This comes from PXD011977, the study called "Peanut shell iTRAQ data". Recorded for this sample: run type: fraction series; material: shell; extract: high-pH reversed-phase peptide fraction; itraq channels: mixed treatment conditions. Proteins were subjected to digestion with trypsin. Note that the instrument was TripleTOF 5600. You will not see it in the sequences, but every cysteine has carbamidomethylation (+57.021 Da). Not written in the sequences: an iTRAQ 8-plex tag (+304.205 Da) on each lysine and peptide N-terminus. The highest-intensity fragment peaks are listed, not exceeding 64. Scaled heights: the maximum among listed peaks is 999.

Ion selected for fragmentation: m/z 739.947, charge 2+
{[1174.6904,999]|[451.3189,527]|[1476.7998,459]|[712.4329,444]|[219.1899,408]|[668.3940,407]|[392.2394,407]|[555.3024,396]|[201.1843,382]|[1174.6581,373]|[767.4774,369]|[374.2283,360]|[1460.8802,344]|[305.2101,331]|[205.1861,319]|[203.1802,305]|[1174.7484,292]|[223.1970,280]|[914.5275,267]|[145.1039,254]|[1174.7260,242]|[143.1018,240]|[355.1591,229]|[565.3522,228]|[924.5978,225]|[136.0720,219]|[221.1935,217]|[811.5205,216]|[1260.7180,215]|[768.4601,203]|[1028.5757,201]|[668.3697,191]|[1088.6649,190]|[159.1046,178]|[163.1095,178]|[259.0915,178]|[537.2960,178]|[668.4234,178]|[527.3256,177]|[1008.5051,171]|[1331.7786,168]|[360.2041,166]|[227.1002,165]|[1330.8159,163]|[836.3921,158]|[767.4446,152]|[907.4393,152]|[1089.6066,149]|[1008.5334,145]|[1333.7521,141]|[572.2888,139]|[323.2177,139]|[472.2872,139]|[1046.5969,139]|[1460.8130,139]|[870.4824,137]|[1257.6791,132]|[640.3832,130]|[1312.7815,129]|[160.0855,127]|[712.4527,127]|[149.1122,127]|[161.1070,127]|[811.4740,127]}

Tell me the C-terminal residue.
The residue is lysine (K).

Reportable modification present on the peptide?
No, nothing to report.

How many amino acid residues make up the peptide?
Number of residues: 7.

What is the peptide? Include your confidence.
SYIVFNK
Match probability: 95%
Next best: none close

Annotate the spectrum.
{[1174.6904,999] unassigned|[451.3189,527] y1|[1476.7998,459] unassigned|[712.4329,444] y3|[219.1899,408] unassigned|[668.3940,407] b3|[392.2394,407] b1|[555.3024,396] b2|[201.1843,382] unassigned|[1174.6581,373] unassigned|[767.4774,369] unassigned|[374.2283,360] unassigned|[1460.8802,344] unassigned|[305.2101,331] unassigned|[205.1861,319] unassigned|[203.1802,305] unassigned|[1174.7484,292] unassigned|[223.1970,280] unassigned|[914.5275,267] b5|[145.1039,254] unassigned|[1174.7260,242] unassigned|[143.1018,240] unassigned|[355.1591,229] unassigned|[565.3522,228] y2|[924.5978,225] y5|[136.0720,219] unassigned|[221.1935,217] unassigned|[811.5205,216] unassigned|[1260.7180,215] unassigned|[768.4601,203] unassigned|[1028.5757,201] b6|[668.3697,191] unassigned|[1088.6649,190] unassigned|[159.1046,178] unassigned|[163.1095,178] unassigned|[259.0915,178] unassigned|[537.2960,178] b2-H2O|[668.4234,178] unassigned|[527.3256,177] unassigned|[1008.5051,171] unassigned|[1331.7786,168] unassigned|[360.2041,166] unassigned|[227.1002,165] unassigned|[1330.8159,163] unassigned|[836.3921,158] unassigned|[767.4446,152] unassigned|[907.4393,152] unassigned|[1089.6066,149] unassigned|[1008.5334,145] unassigned|[1333.7521,141] unassigned|[572.2888,139] unassigned|[323.2177,139] unassigned|[472.2872,139] unassigned|[1046.5969,139] unassigned|[1460.8130,139] unassigned|[870.4824,137] unassigned|[1257.6791,132] unassigned|[640.3832,130] unassigned|[1312.7815,129] unassigned|[160.0855,127] unassigned|[712.4527,127] unassigned|[149.1122,127] unassigned|[161.1070,127] unassigned|[811.4740,127] unassigned}

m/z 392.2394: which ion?
The ion at m/z 392.2394 is b1, corresponding to the first residue (S), charge 1+.

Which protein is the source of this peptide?
Alpha-carbonic anhydrase domain-containing protein (Ahy_A02g005624, A0A445E7P8), residues 68 to 74.

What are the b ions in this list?
b1, b2, b3, b5 and b6.